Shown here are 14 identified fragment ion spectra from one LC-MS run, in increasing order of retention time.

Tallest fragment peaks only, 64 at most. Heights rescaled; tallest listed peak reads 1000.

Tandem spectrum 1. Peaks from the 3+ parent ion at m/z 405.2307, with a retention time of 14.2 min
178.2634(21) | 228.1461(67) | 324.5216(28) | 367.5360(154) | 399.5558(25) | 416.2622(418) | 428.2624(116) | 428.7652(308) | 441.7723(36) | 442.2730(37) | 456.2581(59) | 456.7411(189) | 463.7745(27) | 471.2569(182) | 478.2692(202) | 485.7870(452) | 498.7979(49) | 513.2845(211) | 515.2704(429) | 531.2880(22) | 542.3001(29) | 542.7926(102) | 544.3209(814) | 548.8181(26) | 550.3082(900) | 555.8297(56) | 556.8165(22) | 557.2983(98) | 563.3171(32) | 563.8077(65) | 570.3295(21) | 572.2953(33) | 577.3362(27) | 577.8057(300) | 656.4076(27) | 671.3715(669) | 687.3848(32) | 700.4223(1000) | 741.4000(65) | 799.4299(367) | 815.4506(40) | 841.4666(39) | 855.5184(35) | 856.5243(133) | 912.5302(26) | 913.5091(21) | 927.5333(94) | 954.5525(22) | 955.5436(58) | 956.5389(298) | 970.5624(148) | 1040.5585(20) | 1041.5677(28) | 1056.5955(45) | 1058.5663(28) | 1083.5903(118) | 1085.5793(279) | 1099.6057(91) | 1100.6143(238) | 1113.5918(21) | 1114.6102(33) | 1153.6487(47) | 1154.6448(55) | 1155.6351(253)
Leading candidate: LERQRRNEL - 99%
Formula: C49H88N20O16
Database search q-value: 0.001
Annotated peaks: 324.52 [y7+++] | 367.54 [y8+++] | 399.56 [parent-NH3+++] | 416.26 [c3+] | 428.77 [c6++] | 478.27 [z7++] | 485.79 [c7++] | 515.27 [z4+] | 531.29 [y4+] | 542.79 [z8++] | 544.32 [c4+] | 550.31 [c8++] | 671.37 [z5+] | 687.38 [y5+] | 700.42 [c5+] | 799.43 [z6+] | 815.45 [y6+] | 855.52 [c6-H+] | 856.52 [c6+] | 956.54 [z7+H+] | 970.56 [c7+] | 1085.58 [z8+H+] | 1099.61 [c8+]

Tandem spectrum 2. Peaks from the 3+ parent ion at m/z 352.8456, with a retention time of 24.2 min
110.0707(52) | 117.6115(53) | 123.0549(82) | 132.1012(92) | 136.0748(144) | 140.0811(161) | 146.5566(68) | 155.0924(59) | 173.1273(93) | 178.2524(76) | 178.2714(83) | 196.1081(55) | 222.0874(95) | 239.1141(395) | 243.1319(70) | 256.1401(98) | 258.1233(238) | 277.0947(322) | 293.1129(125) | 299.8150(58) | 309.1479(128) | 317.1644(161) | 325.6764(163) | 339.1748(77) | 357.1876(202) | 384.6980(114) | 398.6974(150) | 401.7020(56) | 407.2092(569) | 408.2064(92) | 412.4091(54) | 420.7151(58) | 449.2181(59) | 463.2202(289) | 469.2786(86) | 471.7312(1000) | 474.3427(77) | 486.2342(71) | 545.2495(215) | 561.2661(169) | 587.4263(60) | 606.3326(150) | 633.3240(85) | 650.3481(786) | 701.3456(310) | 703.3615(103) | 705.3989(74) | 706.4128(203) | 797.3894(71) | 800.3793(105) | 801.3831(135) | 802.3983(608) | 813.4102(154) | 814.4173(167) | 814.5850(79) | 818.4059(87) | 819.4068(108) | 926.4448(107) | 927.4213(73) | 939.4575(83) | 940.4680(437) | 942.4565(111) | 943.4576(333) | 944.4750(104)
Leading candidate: THTRHYEL - 99%
Formula: C46H69N15O14
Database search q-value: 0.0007
Annotated peaks: 110.07 [imm. H] | 132.10 [y1+] | 136.07 [imm. Y] | 239.11 [b2+] | 243.13 [y2-H2O+] | 256.14 [c2+] | 293.11 [int. YE] | 317.16 [b5++] | 325.68 [c5++] | 357.19 [c3+] | 398.70 [b6++] | 401.70 [z6++] | 407.21 [c6++] | 463.22 [b7++] | 471.73 [c7++] | 545.25 [z4+] | 561.27 [y4+] | 633.32 [b5+] | 650.35 [c5+] | 701.35 [z5+] | 801.38 [y6-NH3+] | 802.40 [z6+] | 813.41 [c6+] | 818.41 [y6+] | 939.46 [z7+] | 940.47 [z7+H+] | 942.46 [c7+]

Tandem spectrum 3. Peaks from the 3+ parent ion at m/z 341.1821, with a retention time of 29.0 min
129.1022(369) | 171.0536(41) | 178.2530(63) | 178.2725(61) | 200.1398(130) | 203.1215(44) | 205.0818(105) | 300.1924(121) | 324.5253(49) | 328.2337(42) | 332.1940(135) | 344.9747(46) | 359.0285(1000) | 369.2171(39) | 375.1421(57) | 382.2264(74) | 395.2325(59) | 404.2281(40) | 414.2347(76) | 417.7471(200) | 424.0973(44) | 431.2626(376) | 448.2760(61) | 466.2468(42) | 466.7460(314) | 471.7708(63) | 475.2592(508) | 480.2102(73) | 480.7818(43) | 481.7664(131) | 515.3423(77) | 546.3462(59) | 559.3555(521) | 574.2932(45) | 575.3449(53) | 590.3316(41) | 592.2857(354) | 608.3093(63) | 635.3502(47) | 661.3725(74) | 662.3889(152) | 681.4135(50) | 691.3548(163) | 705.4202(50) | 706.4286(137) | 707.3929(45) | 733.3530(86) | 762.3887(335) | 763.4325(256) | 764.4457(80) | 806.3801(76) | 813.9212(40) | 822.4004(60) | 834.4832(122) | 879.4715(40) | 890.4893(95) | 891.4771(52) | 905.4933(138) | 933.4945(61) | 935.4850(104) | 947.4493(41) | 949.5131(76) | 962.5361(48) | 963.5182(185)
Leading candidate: AKDVKFGADA - 99%
Formula: C45H72N12O15
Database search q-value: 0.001
Annotated peaks: 200.14 [b2+] | 205.08 [y2+] | 332.19 [c3+] | 382.23 [c7++] | 404.23 [int. KFGA] | 414.23 [b4+] | 417.75 [c8++] | 431.26 [c4+] | 466.75 [b9++] | 475.26 [c9++] | 480.21 [y5+] | 559.36 [c5+] | 592.29 [z6+] | 608.31 [y6+] | 691.35 [z7+] | 705.42 [c6-H+] | 706.43 [c6+] | 806.38 [z8+] | 822.40 [y8+] | 834.48 [c8+] | 935.49 [z9+H+] | 949.51 [c9+]

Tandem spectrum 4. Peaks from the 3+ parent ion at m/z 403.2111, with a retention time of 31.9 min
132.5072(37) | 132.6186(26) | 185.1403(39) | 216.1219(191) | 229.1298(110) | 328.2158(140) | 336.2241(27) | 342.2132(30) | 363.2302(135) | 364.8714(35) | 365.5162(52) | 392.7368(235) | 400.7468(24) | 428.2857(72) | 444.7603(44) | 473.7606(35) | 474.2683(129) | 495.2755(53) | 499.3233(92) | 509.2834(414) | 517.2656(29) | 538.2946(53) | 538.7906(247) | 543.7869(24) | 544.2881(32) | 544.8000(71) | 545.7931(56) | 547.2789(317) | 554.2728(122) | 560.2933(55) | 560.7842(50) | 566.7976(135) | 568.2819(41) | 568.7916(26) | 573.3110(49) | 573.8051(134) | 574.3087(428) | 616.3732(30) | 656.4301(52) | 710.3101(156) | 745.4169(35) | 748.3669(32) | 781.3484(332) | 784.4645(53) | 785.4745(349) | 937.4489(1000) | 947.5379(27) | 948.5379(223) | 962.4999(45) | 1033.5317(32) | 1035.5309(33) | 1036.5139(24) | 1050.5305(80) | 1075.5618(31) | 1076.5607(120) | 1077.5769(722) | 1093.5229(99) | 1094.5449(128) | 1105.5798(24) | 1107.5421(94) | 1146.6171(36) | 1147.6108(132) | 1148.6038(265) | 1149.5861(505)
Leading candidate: DEYERARRL - 99%
Formula: C50H82N18O17
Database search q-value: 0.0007
Annotated peaks: 328.22 [z5++] | 336.22 [y5++] | 364.87 [y8+++] | 392.74 [z6++] | 400.75 [y6++] | 428.29 [z3+] | 473.76 [y7-NH3++] | 474.27 [z7++] | 499.32 [z4+] | 538.79 [z8++] | 547.28 [c8++] | 656.43 [z5+H+] | 710.31 [c5+] | 781.35 [c6+] | 784.46 [z6+] | 785.47 [z6+H+] | 937.45 [c7+] | 947.54 [z7+] | 948.54 [z7+H+] | 1075.56 [y8-NH3+] | 1077.58 [z8+H+]

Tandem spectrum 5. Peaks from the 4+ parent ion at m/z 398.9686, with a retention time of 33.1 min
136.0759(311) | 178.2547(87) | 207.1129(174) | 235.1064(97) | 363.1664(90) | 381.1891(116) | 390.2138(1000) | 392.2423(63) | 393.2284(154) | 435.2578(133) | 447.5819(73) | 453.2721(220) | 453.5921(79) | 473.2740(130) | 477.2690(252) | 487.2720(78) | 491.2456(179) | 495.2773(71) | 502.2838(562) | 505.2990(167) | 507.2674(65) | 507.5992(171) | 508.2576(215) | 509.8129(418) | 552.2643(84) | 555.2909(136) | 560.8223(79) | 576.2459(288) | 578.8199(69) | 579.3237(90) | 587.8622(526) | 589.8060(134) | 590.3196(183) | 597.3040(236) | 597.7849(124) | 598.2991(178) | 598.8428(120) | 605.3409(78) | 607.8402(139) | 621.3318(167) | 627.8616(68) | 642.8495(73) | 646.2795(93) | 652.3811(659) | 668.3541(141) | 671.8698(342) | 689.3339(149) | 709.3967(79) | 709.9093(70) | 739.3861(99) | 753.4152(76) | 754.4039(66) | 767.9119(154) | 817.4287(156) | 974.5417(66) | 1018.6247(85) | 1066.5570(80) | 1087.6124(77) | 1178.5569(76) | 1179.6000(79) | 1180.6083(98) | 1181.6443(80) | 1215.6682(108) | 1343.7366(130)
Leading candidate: YAQQLRKLRENSS - 99%
Formula: C67H113N23O22
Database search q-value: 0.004
Annotated peaks: 136.08 [imm. Y] | 207.11 [a2+] | 235.11 [b2+] | 363.17 [b3+] | 392.24 [c9+++] | 435.26 [c10+++] | 453.27 [c7++] | 453.59 [y11+++] | 473.27 [c11+++] | 477.27 [y12+++] | 487.27 [z8++] | 495.28 [y8++] | 502.28 [c12+++] | 508.26 [c4+] | 509.81 [c8++] | 576.25 [z5+] | 587.86 [c9++] | 607.84 [z10++] | 621.33 [c5+] | 652.38 [c10++] | 671.87 [z11++] | 689.33 [z6+] | 709.40 [c11++] | 817.43 [z7+] | 974.54 [z8+H+] | 1018.62 [c8+] | 1343.74 [z11+H+]

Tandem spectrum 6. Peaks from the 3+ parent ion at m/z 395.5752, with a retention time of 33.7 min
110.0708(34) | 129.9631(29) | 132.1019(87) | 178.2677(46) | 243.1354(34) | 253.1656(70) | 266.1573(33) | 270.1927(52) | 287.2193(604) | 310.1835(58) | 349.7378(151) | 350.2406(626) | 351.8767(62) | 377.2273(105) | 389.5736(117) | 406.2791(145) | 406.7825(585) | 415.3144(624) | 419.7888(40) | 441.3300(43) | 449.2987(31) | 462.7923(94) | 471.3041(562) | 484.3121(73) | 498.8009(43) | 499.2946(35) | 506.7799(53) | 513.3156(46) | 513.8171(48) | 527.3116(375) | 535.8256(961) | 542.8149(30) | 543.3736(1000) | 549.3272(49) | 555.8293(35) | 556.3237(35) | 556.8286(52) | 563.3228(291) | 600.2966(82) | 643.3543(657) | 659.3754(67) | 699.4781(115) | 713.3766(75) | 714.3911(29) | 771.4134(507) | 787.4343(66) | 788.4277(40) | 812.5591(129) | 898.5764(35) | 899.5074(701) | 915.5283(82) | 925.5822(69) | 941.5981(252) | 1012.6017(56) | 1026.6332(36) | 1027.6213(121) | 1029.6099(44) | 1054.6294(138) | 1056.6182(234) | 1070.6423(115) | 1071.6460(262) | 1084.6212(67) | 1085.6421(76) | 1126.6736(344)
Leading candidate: LRKQRLEEL - 99%
Formula: C51H93N17O15
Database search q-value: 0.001
Annotated peaks: 132.10 [y1+] | 243.14 [y2-H2O+] | 253.17 [b2-NH3+] | 270.19 [b2+] | 287.22 [c2+] | 350.24 [c5++] | 389.57 [parent-H2O+++] | 406.78 [c6++] | 415.31 [c3+] | 462.79 [b7++] | 471.30 [c7++] | 527.31 [b8++] | 535.83 [c8++] | 543.37 [c4+] | 643.35 [z5+] | 659.38 [y5+] | 699.48 [c5+] | 771.41 [z6+] | 787.43 [y6+] | 812.56 [c6+] | 899.51 [z7+] | 915.53 [y7+] | 941.60 [c7+] | 1056.62 [z8+H+] | 1070.64 [c8+]

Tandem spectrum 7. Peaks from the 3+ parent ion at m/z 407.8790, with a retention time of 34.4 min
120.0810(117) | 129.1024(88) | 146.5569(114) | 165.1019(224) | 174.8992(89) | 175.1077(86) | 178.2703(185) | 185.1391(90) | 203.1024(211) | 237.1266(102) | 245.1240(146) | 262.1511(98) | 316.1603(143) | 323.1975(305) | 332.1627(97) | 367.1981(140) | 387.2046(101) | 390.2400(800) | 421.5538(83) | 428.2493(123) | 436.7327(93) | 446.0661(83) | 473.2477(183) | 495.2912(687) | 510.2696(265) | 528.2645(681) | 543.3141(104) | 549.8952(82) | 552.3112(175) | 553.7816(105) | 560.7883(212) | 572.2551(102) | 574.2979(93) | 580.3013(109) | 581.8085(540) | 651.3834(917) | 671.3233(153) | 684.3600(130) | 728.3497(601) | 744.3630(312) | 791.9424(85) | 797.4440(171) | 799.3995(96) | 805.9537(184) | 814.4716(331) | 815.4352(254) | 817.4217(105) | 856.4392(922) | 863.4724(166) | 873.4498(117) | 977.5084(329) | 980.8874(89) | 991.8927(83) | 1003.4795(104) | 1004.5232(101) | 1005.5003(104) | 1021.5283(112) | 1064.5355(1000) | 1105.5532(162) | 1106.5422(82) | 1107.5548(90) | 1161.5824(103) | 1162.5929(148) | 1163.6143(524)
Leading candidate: TTFKGVDPNSR - 99%
Formula: C52H84N16O18
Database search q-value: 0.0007
Annotated peaks: 120.08 [imm. F] | 175.11 [a2+] | 203.10 [b2+] | 237.13 [y4++] | 245.12 [y2-NH3+] | 262.15 [y2+] | 332.16 [b3-H2O+] | 367.20 [c3+] | 436.73 [y8++] | 473.25 [y4+] | 495.29 [c4+] | 510.27 [y9++] | 552.31 [c5+] | 560.79 [y10++] | 572.26 [z5+] | 651.38 [c6+] | 671.32 [z6+] | 728.35 [z7+] | 744.36 [y7+] | 856.44 [z8+] | 977.51 [c9+] | 1064.54 [c10+]

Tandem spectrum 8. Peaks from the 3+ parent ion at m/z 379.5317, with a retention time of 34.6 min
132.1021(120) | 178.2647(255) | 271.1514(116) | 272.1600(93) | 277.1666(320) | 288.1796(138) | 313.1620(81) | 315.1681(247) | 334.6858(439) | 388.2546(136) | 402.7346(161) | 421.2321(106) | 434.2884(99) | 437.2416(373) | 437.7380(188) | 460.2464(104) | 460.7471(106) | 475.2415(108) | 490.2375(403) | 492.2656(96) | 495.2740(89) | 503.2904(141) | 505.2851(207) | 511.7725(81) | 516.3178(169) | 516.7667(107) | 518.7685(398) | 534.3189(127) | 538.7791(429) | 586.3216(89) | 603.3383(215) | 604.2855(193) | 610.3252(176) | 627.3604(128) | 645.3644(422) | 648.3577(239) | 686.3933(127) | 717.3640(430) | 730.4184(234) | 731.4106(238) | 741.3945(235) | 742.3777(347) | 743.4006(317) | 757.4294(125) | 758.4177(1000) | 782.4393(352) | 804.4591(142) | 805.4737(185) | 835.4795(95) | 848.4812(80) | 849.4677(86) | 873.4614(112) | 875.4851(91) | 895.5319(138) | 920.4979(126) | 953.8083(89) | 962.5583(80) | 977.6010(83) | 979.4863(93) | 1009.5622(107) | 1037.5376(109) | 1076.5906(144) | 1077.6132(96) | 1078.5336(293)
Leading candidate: NSDRNIRYV - 99%
Formula: C47H77N17O16
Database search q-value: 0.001
Annotated peaks: 402.73 [z6++] | 421.23 [z3+] | 437.24 [c7++] | 460.25 [z7++] | 460.75 [z7++ 13C] | 490.24 [c4+] | 511.77 [y8++] | 518.77 [c8++] | 534.32 [z4+] | 604.29 [c5+] | 648.36 [z5+] | 717.36 [c6+] | 804.46 [z6+] | 805.47 [z6+H+] | 873.46 [c7+] | 920.50 [z7+H+]

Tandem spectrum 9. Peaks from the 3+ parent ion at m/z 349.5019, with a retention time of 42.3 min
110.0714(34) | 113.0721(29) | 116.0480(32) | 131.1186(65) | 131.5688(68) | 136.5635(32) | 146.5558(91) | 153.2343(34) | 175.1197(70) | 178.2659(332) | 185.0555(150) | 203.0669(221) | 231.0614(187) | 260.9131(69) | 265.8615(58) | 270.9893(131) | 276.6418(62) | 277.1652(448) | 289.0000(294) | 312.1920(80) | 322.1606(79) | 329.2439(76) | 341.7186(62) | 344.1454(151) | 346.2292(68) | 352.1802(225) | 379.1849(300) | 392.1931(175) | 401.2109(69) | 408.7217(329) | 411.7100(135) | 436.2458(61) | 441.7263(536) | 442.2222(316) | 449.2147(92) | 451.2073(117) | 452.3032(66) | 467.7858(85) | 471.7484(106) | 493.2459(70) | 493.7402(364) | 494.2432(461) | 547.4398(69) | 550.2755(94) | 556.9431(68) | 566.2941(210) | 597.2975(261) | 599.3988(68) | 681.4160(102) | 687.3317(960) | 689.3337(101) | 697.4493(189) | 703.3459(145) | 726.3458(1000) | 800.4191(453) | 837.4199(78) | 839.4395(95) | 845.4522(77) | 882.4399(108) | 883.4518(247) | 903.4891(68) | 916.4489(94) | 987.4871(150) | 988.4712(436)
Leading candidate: DDLHVERY - 99%
Formula: C45H67N13O16
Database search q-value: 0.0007
Annotated peaks: 110.07 [imm. H] | 203.07 [a2+] | 231.06 [b2+] | 322.16 [z2+] | 344.15 [b3+] | 352.18 [y5++] | 408.72 [y6++] | 441.73 [c7++] | 449.21 [y3-H2O+] | 451.21 [z3+] | 550.28 [z4+] | 566.29 [y4+] | 597.30 [c5+] | 687.33 [z5+] | 703.35 [y5+] | 726.35 [c6+] | 800.42 [z6+] | 882.44 [c7+] | 916.45 [z7+H+]

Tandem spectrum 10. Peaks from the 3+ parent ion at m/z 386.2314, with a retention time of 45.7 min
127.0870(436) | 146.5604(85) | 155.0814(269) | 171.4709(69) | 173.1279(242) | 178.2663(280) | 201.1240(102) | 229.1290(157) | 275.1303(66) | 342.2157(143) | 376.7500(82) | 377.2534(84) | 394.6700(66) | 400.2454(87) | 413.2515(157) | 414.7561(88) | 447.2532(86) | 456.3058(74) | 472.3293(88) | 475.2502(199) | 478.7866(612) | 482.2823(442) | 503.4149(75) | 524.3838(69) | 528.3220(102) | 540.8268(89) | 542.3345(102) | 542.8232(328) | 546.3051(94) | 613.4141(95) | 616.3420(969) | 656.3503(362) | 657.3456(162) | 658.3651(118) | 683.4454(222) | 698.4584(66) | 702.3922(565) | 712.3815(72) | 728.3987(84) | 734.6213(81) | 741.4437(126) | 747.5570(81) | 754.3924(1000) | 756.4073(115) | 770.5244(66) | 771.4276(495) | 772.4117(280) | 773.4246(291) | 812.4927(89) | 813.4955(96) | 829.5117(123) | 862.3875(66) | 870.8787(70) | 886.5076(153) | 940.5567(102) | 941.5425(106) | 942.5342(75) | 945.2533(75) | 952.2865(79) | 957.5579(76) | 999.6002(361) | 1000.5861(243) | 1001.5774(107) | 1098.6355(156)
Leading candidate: TVQEARALLR - 99%
Formula: C49H89N17O15
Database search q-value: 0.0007
Annotated peaks: 173.13 [a2+] | 201.12 [b2+] | 414.76 [y7++] | 456.31 [z4+] | 472.33 [y4+] | 475.25 [c4+] | 478.79 [y8++] | 528.32 [y9++] | 613.41 [z5+H+] | 683.45 [z6+] | 702.39 [c6+] | 756.41 [b7+] | 773.42 [c7+] | 812.49 [z7+] | 813.50 [z7+H+] | 886.51 [c8+] | 940.56 [z8+] | 999.60 [c9+]

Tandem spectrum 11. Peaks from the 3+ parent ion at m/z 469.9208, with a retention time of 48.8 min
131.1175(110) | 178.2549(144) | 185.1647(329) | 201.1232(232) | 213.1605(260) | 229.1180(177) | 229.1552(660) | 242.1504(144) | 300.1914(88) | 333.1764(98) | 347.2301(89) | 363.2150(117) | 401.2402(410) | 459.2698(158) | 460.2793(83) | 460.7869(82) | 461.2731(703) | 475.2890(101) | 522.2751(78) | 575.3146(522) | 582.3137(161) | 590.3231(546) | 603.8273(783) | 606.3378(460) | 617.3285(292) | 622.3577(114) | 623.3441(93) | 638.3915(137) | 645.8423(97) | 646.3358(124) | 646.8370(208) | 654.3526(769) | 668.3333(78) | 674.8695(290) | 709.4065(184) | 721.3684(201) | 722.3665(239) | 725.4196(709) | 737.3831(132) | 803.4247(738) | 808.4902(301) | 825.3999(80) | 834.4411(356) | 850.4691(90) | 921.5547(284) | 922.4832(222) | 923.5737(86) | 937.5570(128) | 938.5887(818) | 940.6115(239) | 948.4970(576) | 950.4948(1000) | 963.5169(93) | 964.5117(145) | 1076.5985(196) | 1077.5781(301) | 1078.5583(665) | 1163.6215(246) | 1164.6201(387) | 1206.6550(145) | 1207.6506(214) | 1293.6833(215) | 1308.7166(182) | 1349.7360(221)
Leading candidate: VESKNLDFQKTV - 99%
Formula: C62H102N16O21
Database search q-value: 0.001
Annotated peaks: 201.12 [a2+] | 229.12 [b2+] | 333.18 [c3+] | 347.23 [y3+] | 459.27 [z4+] | 460.28 [z4+H+] | 461.27 [c4+] | 475.29 [y4+] | 575.31 [c5+] | 582.31 [z10++] | 590.32 [y10++] | 603.83 [c10++] | 606.34 [z5+] | 622.36 [y5+] | 645.84 [b11++] | 646.34 [y11-NH3++] | 646.84 [z11++] | 654.35 [c11++] | 721.37 [z6+] | 737.38 [y6+] | 803.42 [c7+] | 834.44 [z7+] | 850.47 [y7+] | 948.50 [z8+] | 950.49 [c8+] | 964.51 [y8+] | 1076.60 [z9+] | 1078.56 [c9+] | 1163.62 [z10+] | 1206.66 [c10+] | 1207.65 [c10+ 13C]

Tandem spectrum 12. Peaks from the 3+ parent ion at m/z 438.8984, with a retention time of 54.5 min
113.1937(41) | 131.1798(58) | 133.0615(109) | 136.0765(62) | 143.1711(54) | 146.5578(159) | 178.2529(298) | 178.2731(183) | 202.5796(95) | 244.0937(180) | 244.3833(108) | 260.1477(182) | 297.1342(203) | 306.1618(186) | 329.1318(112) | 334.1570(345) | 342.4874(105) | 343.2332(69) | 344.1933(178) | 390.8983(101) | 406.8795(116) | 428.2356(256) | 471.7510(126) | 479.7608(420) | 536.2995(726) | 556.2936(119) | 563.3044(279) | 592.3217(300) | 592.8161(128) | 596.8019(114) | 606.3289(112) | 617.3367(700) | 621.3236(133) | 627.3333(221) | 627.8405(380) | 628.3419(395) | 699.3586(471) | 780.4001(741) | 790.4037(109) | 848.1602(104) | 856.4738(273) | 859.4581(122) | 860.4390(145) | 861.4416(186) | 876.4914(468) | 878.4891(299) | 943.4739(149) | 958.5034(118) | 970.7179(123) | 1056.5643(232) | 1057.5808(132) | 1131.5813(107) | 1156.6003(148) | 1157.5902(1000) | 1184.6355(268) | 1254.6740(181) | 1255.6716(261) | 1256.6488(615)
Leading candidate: DQISRYYITR - 99%
Formula: C58H91N17O18
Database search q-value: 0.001
Annotated peaks: 133.06 [c1+] | 136.08 [imm. Y] | 244.09 [b2+] | 260.15 [z2+] | 428.24 [z6++] | 471.75 [z7++] | 479.76 [y7++] | 536.30 [z4+] | 592.32 [z9++] | 617.34 [c5+] | 699.36 [z5+] | 780.40 [c6+] | 856.47 [z6+H+] | 943.47 [c7+] | 958.50 [y7+] | 1056.56 [c8+] | 1157.59 [c9+]

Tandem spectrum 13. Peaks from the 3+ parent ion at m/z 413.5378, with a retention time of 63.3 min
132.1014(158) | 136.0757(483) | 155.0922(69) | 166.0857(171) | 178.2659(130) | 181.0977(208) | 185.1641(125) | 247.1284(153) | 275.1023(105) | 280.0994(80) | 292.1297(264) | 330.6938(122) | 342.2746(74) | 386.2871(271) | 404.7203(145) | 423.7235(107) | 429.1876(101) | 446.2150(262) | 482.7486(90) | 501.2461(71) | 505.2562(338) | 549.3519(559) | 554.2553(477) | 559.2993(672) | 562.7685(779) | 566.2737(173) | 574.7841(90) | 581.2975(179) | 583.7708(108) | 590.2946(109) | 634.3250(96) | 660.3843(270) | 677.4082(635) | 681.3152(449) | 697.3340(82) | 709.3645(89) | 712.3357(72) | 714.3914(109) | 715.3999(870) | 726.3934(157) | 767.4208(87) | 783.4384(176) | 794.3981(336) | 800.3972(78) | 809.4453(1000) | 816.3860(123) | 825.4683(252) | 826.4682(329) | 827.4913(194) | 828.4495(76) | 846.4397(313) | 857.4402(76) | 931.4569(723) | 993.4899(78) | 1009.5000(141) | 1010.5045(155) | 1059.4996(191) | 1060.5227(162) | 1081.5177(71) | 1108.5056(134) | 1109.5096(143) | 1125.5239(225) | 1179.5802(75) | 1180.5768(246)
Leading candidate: YQHIRMYDL - 99%
Formula: C56H83N15O15S
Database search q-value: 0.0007
Annotated peaks: 132.10 [y1+] | 136.08 [imm. Y] | 181.10 [c1+] | 247.13 [y2+] | 275.10 [b2-NH3+] | 292.13 [b2+] | 423.72 [c6++] | 429.19 [b3+] | 446.22 [c3+] | 505.26 [c7++] | 554.26 [b8++] | 559.30 [c4+] | 562.77 [c8++] | 681.32 [z5+] | 697.33 [y5+] | 714.39 [c5-H+] | 715.40 [c5+] | 794.40 [z6+] | 846.44 [c6+] | 931.46 [z7+] | 1009.50 [c7+] | 1010.50 [c7+ 13C] | 1060.52 [z8+H+]

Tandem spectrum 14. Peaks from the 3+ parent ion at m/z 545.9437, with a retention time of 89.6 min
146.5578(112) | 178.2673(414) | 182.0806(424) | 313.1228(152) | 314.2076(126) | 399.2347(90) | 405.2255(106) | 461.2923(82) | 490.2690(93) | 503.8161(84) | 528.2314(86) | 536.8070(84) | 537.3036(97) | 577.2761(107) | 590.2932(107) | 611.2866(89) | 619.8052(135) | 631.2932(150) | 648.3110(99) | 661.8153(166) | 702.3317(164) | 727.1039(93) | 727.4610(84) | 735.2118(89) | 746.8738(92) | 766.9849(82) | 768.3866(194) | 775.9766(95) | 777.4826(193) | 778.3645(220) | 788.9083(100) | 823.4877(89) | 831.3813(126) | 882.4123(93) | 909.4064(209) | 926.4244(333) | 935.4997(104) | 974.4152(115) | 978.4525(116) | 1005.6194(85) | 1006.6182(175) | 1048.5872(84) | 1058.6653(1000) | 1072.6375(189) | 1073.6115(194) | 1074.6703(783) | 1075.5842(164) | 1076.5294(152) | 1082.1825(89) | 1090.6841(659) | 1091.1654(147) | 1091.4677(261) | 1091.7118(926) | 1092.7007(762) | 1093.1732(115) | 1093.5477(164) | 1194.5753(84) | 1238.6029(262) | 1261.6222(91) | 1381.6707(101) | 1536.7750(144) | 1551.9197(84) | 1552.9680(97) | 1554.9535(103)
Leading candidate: HTHPPDEFLFTPVV - 90%
Formula: C78H110N18O21
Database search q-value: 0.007
Annotated peaks: 314.21 [y3+] | 399.23 [z4+] | 611.29 [b10++] | 619.81 [c10++] | 661.82 [b11++] | 702.33 [c6+] | 768.39 [c13++] | 831.38 [c7+] | 935.50 [z8+] | 978.45 [c8+] | 1238.60 [c10+] | 1381.67 [z12+]

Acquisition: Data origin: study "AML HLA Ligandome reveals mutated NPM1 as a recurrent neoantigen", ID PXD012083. Derived from Homo sapiens. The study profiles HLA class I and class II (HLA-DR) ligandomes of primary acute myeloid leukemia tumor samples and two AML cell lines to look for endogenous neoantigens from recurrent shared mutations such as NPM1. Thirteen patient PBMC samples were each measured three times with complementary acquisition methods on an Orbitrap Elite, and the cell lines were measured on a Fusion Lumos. Experimental condition: clinical group: acute myeloid leukemia; extract: HLA-bound peptides (immunoprecipitation). The peptides were analyzed without enzymatic digestion. The data were collected using EThcD fragmentation.